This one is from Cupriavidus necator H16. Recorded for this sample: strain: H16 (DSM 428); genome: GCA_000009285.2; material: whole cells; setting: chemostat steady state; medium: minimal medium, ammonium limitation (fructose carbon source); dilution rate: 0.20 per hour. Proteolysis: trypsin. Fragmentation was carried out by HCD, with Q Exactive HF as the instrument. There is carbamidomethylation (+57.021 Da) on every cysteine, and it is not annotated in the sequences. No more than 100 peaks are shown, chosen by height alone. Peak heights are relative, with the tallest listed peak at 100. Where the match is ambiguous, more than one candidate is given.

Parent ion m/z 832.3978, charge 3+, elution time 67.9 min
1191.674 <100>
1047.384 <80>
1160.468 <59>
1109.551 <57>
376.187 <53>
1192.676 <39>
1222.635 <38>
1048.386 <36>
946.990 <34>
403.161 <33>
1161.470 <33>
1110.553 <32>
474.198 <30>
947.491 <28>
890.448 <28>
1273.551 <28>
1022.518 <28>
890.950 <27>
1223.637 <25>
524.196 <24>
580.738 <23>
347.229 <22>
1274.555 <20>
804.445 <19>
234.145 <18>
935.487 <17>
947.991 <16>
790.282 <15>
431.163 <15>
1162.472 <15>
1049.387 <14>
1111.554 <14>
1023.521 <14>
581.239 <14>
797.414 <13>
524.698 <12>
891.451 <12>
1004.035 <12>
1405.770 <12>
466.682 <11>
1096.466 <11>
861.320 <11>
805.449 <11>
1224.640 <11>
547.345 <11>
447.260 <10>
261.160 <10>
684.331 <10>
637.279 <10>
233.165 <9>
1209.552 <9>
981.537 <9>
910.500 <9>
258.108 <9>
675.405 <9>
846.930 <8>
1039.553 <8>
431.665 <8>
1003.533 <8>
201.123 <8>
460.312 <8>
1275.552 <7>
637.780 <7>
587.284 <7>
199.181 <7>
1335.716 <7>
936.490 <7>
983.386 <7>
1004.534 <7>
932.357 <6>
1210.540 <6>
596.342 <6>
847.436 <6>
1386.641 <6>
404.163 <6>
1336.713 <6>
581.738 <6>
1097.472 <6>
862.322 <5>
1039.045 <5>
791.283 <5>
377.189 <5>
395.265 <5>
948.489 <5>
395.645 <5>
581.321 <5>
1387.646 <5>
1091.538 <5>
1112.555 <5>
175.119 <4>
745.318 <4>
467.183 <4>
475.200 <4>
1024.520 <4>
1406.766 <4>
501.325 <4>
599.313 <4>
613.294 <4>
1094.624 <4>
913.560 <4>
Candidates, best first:
1. HM(ox)GW(diox)TEAADLIISSMEQSILSK - more likely than not, 80%
Neutral mass: 2494.172 Da
Peaks accounted for: 234.15 = y2, 347.23 = y3, 460.31 = y4, 547.35 = y5, 675.41 = y6, 804.45 = y7, 935.49 = y8, 1022.52 = y9, 1109.55 = y10, 1222.64 = y11, 1335.72 = y12, 790.28 = b6, 395.65 = b6^2+, 861.32 = b7, 431.16 = b7^2+, 932.36 = b8, 466.68 = b8^2+, 1047.38 = b9, 524.20 = b9^2+, 1160.47 = b10, 580.74 = b10^2+, 1273.55 = b11, 637.28 = b11^2+, 1386.64 = b12, 1091.54 = y10-H2O, 983.39 = b9-CH4SO, 1096.47 = b10-CH4SO, 1209.55 = b11-CH4SO, 201.12 = internal-IS, 258.11 = internal-EQ, 431.67 = b7^2+ M+1, 467.18 = b8^2+ M+1, 524.70 = b9^2+ M+1, 581.24 = b10^2+ M+1, 581.74 = b10^2+ M+2, 637.78 = b11^2+ M+1, 791.28 = b6 M+1, 805.45 = y7 M+1, 862.32 = b7 M+1, 936.49 = y8 M+1, 1023.52 = y9 M+1, 1024.52 = y9 M+2, 1048.39 = b9 M+1, 1049.39 = b9 M+2, 1097.47 = b10-CH4SO M+1, 1110.55 = y10 M+1, 1111.55 = y10 M+2, 1112.56 = y10 M+3, 1161.47 = b10 M+1, 1162.47 = b10 M+2, 1223.64 = y11 M+1, 1224.64 = y11 M+2, 1274.56 = b11 M+1, 1275.55 = b11 M+2, 1336.71 = y12 M+1, 1387.65 = b12 M+1